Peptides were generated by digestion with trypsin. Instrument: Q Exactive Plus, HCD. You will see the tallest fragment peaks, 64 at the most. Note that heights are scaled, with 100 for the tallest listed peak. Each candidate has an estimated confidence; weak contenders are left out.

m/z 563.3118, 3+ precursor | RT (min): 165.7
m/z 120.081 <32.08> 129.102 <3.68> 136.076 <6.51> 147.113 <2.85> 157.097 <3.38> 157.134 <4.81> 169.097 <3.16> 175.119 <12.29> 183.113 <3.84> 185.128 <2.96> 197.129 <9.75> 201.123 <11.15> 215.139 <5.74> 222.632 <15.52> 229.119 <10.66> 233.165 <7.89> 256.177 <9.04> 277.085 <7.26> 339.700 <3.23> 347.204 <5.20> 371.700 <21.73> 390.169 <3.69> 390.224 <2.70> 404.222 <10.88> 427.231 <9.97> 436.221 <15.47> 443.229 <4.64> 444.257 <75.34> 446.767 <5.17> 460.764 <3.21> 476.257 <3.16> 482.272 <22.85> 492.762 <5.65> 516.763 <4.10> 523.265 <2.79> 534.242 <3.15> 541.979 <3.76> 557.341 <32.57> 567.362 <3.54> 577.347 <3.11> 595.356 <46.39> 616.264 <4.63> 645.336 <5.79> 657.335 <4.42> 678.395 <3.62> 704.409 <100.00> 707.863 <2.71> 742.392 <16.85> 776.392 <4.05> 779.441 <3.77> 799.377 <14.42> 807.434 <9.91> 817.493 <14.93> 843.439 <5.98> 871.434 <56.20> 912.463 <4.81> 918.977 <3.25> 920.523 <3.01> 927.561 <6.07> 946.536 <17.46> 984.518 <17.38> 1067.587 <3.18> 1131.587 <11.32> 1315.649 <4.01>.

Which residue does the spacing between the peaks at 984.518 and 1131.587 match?
Spacing 147.069 -> phenylalanine (F), residue mass 147.068.

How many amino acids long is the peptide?
Its length is 14 residues.

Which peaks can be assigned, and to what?
175.119 [y1 +R]; 347.204 [y3 +AT]; 444.257 [y4 +P]; 222.632 [y4++]; 557.341 [y5 +L]; 704.409 [y6 +F]; 817.493 [y7 +I]; 946.536 [y8 +E]; 256.177 [b2 +RV]; 482.272 [b4 +PE]; 595.356 [b5 +L]; 742.392 [b6 +M[Oxidation]]; 371.700 [b6++]; 871.434 [b7 +E]; 436.221 [b7++]; 984.518 [b8 +I]; 492.762 [b8++]; 1131.587 [b9 +F]; 427.231 [y4-NH3]; 120.081 [b2-NH3++]; 577.347 [b5-H2O]; 678.395 [b6-CH4SO]; 807.434 [b7-CH4SO]; 920.523 [b8-CH4SO]; 1067.587 [b9-CH4SO]; 567.362 [a5]; 843.439 [a7]; 541.979 [prec-CH4SO+++]; 169.097 [int. PA]; 197.129 [int. VP]; 277.085 [int. M[Oxidation]E]; 390.169 [int. ELM[Oxidation]]; 616.264 [int. PELM[Oxidation]E]

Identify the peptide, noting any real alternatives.
RVPELM[Oxidation]EIFLPATR
Certainty: confident
Competing matches: n/a

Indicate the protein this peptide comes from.
AP-1 complex subunit gamma (AP-1gamma, Q7KVR8), residues 208 to 221.

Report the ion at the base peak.
The ion y6 accounts for m/z 704.409: the last 6 residues (FLPATR), charge 1+.

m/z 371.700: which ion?
The peak at m/z 371.700 is b6++: the first 6 residues (RVPELM), charge 2+.

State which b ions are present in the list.
b2, b4, b5, b6, b7, b8 and b9.